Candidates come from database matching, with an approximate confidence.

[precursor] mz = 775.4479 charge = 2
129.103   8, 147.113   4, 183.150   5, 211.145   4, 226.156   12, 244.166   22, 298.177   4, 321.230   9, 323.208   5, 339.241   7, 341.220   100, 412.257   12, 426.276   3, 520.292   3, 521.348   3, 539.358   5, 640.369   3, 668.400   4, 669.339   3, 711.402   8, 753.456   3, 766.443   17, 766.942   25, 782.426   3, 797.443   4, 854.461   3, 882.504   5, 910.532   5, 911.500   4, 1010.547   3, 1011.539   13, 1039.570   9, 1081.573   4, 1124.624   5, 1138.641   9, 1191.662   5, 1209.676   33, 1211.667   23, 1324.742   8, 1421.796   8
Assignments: 147.113 -> y1; 244.166 -> y2; 341.220 -> y3; 412.257 -> y4; 640.369 -> y6; 753.456 -> y7; 882.504 -> y8; 1011.539 -> y9; 1124.624 -> y10; 1211.667 -> y11; 1324.742 -> y12; 1421.796 -> y13; 711.402 -> y13++; 226.156 -> b2; 339.241 -> b3; 426.276 -> b4; 539.358 -> b5; 668.400 -> b6; 797.443 -> b7; 910.532 -> b8; 1039.570 -> b9; 520.292 -> b9++; 1138.641 -> b10; 1209.676 -> b11; 129.103 -> y1-H2O; 323.208 -> y3-H2O; 321.230 -> b3-H2O; 521.348 -> b5-H2O; 1191.662 -> b11-H2O; 766.443 -> parent-H2O++; 766.942 -> parent-NH3++; 183.150 -> PL-CO internal; 211.145 -> PL internal; 298.177 -> PLS internal
Sequence: KPLSIEEIEVAPPK (confidence 99%)
Share of listed intensity explained: 95%
Taxon: Homo sapiens
Neutral mass: 1548.881 Da
Order taken from the database: none

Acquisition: The sample under study is from Homo sapiens. How were the ions fragmented? By HCD.